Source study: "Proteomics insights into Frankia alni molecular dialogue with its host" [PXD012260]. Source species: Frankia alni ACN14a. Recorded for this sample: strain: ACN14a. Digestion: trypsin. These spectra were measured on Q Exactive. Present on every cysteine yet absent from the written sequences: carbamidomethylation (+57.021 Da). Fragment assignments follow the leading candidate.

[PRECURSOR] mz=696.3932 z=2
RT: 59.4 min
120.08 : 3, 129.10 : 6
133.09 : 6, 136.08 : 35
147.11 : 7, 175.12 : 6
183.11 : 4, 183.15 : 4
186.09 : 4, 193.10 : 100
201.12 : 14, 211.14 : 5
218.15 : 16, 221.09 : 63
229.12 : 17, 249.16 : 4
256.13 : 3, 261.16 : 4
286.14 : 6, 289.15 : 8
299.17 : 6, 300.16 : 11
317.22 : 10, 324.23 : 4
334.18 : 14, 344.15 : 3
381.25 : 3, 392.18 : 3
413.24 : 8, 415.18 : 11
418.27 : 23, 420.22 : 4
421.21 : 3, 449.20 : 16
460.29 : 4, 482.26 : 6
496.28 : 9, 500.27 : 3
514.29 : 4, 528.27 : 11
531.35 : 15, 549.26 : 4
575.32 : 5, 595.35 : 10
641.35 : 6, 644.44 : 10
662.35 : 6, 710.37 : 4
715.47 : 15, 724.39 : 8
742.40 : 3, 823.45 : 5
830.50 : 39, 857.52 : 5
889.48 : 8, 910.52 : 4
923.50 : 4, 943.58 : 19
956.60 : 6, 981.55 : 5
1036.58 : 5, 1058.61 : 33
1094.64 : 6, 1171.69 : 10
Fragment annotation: 147.11 y1 +K, 218.15 y2 +A, 317.22 y3 +V, 418.27 y4 +T, 531.35 y5 +L, 644.44 y6 +L, 715.47 y7 +A, 830.50 y8 +D, 943.58 y9 +I, 1058.61 y10 +D, 1171.69 y11 +L, 221.09 b2 +GY, 334.18 b3 +L, 449.20 b4 +D, 129.10 y1-H2O, 201.12 y2-NH3, 193.10 a2, 421.21 a4, 229.12 internal LD, 300.16 internal IDA, 344.15 internal DID, 392.18 internal YLD, 413.24 internal IDAL, 415.18 internal DIDA, 136.08 immonium Y
Best match: GYLDIDALLTVAK [99%]
Mods: none
Chemical formula: C64H106N14O20
Mass error: +0.8 ppm
Intensity explained: 71%
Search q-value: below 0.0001
Species: Frankia alni
Stretches of unproven order: G1-Y2